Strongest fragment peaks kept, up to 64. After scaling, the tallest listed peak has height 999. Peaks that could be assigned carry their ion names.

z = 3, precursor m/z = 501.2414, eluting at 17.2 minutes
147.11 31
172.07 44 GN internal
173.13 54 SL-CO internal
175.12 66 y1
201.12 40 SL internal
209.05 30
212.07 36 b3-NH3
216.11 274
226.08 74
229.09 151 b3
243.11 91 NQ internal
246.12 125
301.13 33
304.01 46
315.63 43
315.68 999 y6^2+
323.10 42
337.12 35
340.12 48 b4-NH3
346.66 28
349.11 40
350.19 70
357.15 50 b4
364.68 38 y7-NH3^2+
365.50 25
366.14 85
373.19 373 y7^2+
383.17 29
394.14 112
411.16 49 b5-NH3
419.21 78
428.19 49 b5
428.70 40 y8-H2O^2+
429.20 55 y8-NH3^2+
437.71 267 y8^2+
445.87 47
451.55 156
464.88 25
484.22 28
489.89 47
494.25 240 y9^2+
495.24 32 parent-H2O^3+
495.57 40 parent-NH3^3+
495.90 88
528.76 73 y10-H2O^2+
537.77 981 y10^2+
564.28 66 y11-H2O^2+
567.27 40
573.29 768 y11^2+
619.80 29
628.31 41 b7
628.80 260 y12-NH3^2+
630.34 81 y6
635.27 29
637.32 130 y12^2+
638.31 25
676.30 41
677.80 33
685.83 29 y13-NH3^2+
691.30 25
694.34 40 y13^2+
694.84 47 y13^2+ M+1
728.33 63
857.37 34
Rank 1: GGNQASLEN(+0.98)GNAGRR - 99%
Elemental formula: C57H96N24O24
Calculated mass: 1500.7029 Da
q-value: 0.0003
Stretches of unproven order: G10-R14

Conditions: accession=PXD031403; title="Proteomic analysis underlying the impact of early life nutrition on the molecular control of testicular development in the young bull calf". Origin (species): Bos taurus. Experimental condition: material: testes parenchyma. Digest: trypsin. MS2 spectra: HCD, acquired on Q Exactive.